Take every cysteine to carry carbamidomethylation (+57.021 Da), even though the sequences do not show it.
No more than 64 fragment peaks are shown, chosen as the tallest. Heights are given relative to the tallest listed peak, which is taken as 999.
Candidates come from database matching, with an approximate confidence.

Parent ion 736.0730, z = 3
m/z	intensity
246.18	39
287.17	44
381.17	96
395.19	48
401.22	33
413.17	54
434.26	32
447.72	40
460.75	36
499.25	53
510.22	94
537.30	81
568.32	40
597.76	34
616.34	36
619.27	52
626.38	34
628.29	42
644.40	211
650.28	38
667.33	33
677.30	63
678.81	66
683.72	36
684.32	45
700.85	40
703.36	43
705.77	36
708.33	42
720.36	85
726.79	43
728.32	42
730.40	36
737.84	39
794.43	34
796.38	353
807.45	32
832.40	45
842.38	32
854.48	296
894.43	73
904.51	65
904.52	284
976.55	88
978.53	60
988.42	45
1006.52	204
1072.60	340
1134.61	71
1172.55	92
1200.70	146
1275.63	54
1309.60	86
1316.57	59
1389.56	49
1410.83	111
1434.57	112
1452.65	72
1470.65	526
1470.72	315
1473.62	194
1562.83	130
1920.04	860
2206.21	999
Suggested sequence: TGKPDPAEPIKPAPYPLSTVK (prob. 99%)
Mods: none; Formula: C102H164N24O30; Calculated monoisotopic mass: 2205.2045 Da; Mass error: -3.3 ppm; Cleavages seen: 12 of 20; Protein match: 3-hydroxyanthranilate 3,4-dioxygenase (haao, A0A8C1RKE8); Residues: 159-179; Precursor neutral mass: 2205.197 Da; Order not shown by the fragments: T1-K3, P4-D5, P6-A7, P9-I10, P16-L17, S18-T19, V20-K21
Assigned peaks:
246.18 y2 +VK
434.26 y4 +ST
644.40 y6 +PL
807.45 y7 +Y
904.52 y8 +P
1072.60 y10 +PA
1200.70 y11 +K
1410.83 y13 +PI
854.48 y16++ +PAE
1920.04 y18 +PD
287.17 b3 +TGK
499.25 b5 +PD
667.33 b7 +PA
796.38 b8 +E
1006.52 b10 +PI
1134.61 b11 +K
616.34 b12++ +P
1562.83 b15 +APY
626.38 y6-H2O
978.53 a10
730.40 prec-NH3+++
2206.21 prec
381.17 internal PDPA
395.19 internal PAEP
413.17 internal DPAE
510.22 internal PDPAE

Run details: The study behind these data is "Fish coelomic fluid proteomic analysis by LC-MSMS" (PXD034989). Digestion enzyme: trypsin. The spectra were recorded on timsTOF Pro.